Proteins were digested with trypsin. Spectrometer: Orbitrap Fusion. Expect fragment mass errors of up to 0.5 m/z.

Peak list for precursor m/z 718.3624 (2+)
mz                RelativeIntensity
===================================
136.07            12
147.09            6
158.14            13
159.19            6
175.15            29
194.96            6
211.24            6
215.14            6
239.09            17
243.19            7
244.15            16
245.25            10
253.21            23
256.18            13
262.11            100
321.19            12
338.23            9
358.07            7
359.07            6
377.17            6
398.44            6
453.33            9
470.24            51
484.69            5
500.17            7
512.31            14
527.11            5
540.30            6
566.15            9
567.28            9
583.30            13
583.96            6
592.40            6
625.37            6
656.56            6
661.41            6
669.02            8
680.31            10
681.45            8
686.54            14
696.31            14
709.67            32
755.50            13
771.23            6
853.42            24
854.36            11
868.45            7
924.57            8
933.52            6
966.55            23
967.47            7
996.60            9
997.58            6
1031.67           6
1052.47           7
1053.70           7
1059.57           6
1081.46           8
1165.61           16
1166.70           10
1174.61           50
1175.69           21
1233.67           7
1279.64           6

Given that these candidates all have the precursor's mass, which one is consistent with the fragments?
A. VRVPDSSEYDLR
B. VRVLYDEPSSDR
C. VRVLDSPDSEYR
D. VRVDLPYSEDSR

D: VRVDLPYSEDSR.

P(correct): 99%
Peak labels: {"y2": 262.11, "b4": 470.24, "b10": 1174.61, "precursor-H2O²⁺": 709.67, "y1": 175.15, "y7": 853.42, "y8": 966.55, "b10 13C": 1175.69, "b2-NH3": 239.09, "y2-H2O": 244.15, "b5": 583.30, "y1-NH3": 158.14, "b2": 256.18, "imm Y": 136.07, "y7 13C": 854.36, "b6": 680.31, "b4-NH3": 453.33, "b3-NH3": 338.23, "y9": 1081.46, "y11²⁺": 669.02, "y8 13C": 967.47, "a11": 1233.67, "b9": 1059.57, "y3": 377.17}